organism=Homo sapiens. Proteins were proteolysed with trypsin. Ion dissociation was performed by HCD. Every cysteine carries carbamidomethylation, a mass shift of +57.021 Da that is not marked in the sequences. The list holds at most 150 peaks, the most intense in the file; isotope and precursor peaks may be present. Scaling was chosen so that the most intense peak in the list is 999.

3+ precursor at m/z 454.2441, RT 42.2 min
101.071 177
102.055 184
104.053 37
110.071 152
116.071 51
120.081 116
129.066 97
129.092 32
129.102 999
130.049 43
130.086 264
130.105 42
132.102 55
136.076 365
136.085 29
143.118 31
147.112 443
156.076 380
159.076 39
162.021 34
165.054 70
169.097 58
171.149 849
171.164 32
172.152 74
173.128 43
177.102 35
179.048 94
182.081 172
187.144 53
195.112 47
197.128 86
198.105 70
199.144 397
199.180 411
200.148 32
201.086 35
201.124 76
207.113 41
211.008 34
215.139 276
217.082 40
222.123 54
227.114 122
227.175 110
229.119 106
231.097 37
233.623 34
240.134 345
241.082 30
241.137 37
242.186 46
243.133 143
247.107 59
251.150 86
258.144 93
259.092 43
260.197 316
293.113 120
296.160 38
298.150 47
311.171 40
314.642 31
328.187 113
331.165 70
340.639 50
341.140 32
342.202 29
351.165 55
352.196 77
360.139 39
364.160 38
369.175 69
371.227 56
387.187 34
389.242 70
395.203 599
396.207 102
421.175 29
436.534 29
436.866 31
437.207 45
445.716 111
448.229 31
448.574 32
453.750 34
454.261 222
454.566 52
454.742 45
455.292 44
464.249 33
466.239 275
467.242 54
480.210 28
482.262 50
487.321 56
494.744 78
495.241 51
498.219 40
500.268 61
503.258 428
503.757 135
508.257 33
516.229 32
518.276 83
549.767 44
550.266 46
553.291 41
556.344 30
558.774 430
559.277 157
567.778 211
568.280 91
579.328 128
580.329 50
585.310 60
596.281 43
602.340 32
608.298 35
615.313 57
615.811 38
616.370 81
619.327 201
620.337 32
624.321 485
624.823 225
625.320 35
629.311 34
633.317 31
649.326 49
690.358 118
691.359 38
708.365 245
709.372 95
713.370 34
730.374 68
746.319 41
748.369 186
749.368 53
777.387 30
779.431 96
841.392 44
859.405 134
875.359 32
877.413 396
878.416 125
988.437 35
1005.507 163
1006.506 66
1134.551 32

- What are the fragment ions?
  102.055 (imm E); 129.102 (y1-H2O); 130.086 (y1-NH3); 130.105 (y1-H2O iso1); 147.112 (y1); 199.180 (a2); 227.175 (b2); 242.186 (y2-H2O); 260.197 (y2); 360.139 (EET internal); 369.175 (EKE-H2O internal); 371.227 (y3-H2O); 387.187 (EKE internal); 389.242 (y3); 494.744 (y8-NH3^2); 500.268 (y4-H2O); 503.258 (y8^2); 503.757 (y8^2 iso1); 516.229 (EKEE internal); 518.276 (y4); 558.774 (y9-H2O^2); 559.277 (y9-H2O^2 iso1); 567.778 (y9^2); 568.280 (y9^2 iso1); 615.313 (y10-H2O^2); 615.811 (y10-H2O^2 iso1); 619.327 (y5); 624.321 (y10^2); 624.823 (y10^2 iso1); 625.320 (y10^2 iso2); 748.369 (y6); 749.368 (y6 iso1); 859.405 (y7-H2O); 877.413 (y7); 878.416 (y7 iso1); 1005.507 (y8); 1006.506 (y8 iso1); 1134.551 (y9)

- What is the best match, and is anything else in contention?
  ILEKEETEELK (prob. 99%)

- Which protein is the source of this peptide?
  X-ray repair cross-complementing protein 6 (XRCC6, P12956), residues 328 to 338.

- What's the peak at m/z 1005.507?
  At m/z 1005.507: y8, corresponding to the last 8 residues (KEETEELK), charge 1+.

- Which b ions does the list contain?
  b2.

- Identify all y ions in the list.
  y1, y2, y3, y4, y5, y6, y7, y8, y9 and y10.